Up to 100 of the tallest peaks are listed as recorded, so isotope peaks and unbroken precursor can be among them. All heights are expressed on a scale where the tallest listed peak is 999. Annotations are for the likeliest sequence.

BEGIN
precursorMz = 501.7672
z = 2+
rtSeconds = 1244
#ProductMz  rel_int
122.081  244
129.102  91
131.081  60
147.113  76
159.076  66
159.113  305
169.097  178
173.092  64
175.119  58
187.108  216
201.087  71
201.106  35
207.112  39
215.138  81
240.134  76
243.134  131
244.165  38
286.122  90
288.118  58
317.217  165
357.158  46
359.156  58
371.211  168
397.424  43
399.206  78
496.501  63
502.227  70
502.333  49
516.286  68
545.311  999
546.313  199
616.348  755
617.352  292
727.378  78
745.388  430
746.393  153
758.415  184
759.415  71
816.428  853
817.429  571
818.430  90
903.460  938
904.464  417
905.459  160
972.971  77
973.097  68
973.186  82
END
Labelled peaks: 129.102 y1-H2O, 131.081 SA-CO internal, 147.113 y1, 159.076 SA internal, 159.113 a2, 169.097 b2-H2O, 173.092 AE-CO internal, 187.108 b2, 201.087 AE internal, 240.134 b3-H2O, 286.122 PMG internal, 288.118 SAE internal, 317.217 y3, 357.158 APMG internal, 359.156 SAEA internal, 399.206 PMGI internal, 545.311 y5, 546.313 y5 M+1, 616.348 y6, 617.352 y6 M+1, 727.378 y7-H2O, 745.388 y7, 746.393 y7 M+1, 816.428 y8, 817.429 y8 M+1, 818.430 y8 M+2, 903.460 y9, 904.464 y9 M+1, 905.459 y9 M+2
Likeliest peptide: VSAEAPMGIK - 0.99
Modifications: none
Mass error: -1.7 ppm
Bond coverage: 7 of 9
Species: Spironucleus salmonicida

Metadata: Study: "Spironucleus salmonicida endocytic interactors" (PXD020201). Sample organism: Spironucleus salmonicida. Sample conditions: extract: native anti-HA co-immunoprecipitation eluate. The proteins had been digested by trypsin. The mass spectrometer was Orbitrap Fusion Lumos.